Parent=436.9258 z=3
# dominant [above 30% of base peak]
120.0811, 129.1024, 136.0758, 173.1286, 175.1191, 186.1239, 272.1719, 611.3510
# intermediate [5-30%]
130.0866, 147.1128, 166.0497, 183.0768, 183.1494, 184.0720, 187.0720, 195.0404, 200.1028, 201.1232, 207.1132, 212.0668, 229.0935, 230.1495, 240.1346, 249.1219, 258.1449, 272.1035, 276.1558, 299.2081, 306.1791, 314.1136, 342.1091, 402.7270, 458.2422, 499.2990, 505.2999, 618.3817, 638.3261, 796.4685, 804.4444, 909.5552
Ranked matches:
  AQTVIGKPIEPR - 99%
Formula: C58H101N17O17
Mass error: -0.4 ppm
Matched intensity: 29%
Bond coverage: 6 of 11
Precursor neutral mass: 1307.756 Da
Cleavage: one end was not made by the enzyme
Stretches of unproven order: A1-Q2, T3-V4, G6-K7, P8-E10
Peak labels: y1 = 175.1191; y2 = 272.1719; y5 = 611.3510; y5++ = 306.1791; y7 = 796.4685; y8 = 909.5552; b2 = 200.1028; b2-NH3 = 183.0768; internal IGK = 299.2081

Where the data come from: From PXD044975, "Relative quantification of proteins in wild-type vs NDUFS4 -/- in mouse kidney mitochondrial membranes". The origin of the sample is Mus musculus. Digested with trypsin. How were the spectra acquired? On Q Exactive HF, using HCD.